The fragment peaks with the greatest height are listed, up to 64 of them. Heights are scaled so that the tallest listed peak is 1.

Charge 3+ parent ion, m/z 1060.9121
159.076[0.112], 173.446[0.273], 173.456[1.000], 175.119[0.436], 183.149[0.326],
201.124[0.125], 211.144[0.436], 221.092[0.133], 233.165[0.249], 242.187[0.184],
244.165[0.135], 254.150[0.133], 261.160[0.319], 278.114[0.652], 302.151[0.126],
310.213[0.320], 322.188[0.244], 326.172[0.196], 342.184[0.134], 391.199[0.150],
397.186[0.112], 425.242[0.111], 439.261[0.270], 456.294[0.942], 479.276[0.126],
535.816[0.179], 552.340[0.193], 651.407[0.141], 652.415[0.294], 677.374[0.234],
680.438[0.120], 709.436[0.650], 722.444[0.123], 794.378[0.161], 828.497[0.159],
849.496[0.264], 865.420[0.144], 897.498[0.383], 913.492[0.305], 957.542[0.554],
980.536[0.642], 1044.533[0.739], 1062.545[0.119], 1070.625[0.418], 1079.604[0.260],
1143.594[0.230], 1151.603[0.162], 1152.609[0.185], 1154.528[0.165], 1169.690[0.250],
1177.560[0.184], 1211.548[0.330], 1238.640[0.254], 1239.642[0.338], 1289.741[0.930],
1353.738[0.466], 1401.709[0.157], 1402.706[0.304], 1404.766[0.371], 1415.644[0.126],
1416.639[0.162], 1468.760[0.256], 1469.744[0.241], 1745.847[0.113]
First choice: YNLKPLVEIVATGTGGVDPLVM(ox)GMGPVPAIR
P(correct): 80%
Runners-up: YNLKPLVEIVATGTGGVDPLVMGM(ox)GPVPAIR (15%)
Localization is not certain.
Taxon: Fusobacterium nucleatum | Precursor neutral mass: 3179.714 Da
Labelled peaks, taking the likeliest candidate: y4 at 456.294 | y13-CH4SO at 1289.741 | y10 at 1044.533 | b2 at 278.114 | y7 at 709.436 | y10-CH4SO at 980.536 | b8 at 957.542 | y13 at 1353.738 | y1 at 175.119 | internal PL at 211.144 | b9 at 1070.625 | y9 at 897.498 | y14-CH4SO at 1404.766 | internal PL-CO at 183.149 | internal PLV at 310.213 | y6 at 652.415 | y11-CH4SO at 1079.604 | y14 at 1468.760 | b10 at 1169.690 | y13²⁺ at 677.374 | y11 at 1143.594 | internal DPL at 326.172 | internal PLVEI at 552.340 | internal LK at 242.187 | b9²⁺ at 535.816 | b7 at 828.497 | b3 at 391.199 | internal PLVEIV at 651.407 | internal GPV at 254.150 | b8²⁺ at 479.276 | internal TG at 159.076 | internal VDPL at 425.242
Probable co-eluting peptide: LFISANAYSGESGTIFSVVR, charge 2, m/z 1059.55; its peaks: b2 at 261.160 | y11 at 1151.603 | y12 at 1238.640 | y13 at 1401.709 | b17 at 1745.847

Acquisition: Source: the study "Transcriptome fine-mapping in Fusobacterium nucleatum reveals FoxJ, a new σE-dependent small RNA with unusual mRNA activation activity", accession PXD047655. The sample was prepared from Fusobacterium nucleatum subsp. nucleatum ATCC 23726. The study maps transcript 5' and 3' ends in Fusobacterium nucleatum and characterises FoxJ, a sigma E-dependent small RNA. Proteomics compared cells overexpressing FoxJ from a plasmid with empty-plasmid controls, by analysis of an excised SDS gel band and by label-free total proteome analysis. Protease for the digest: trypsin. Mass spectrometer Orbitrap Fusion, fragmentation HCD.